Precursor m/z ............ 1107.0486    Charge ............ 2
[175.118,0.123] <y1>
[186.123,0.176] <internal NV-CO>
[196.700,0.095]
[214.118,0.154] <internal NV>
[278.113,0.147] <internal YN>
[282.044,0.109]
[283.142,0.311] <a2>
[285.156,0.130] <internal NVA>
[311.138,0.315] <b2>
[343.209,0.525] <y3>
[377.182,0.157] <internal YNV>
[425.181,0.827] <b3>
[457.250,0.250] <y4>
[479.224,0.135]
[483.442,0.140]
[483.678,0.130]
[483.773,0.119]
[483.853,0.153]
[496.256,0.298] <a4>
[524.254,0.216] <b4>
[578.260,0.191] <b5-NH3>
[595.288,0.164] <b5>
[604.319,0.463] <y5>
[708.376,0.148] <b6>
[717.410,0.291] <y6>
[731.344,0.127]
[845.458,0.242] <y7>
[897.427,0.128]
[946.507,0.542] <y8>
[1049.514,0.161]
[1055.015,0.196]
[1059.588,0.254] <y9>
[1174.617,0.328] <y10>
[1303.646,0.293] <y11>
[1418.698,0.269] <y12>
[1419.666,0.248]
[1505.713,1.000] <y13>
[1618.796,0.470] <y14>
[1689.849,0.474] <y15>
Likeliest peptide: FYNVALSDEDITQIFNPAR
Estimated confidence: 0.99
Chemical formula: C100H149N25O32
Calculated mass: 2212.0800 Da
Share of listed intensity explained: 83%
Backbone bonds with an ion: 16 of 18
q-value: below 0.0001
Organism: Enterocloster citroniae
Order not shown by the fragments: F1-Y2, P17-A18

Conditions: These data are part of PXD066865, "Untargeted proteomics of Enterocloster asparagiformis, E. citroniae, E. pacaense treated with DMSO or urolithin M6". Recorded for this sample: material: cell lysate; treatment: vehicle (DMSO); time: 4 h. Peptides were produced with trypsin as the protease. Acquisition was done on Orbitrap Fusion.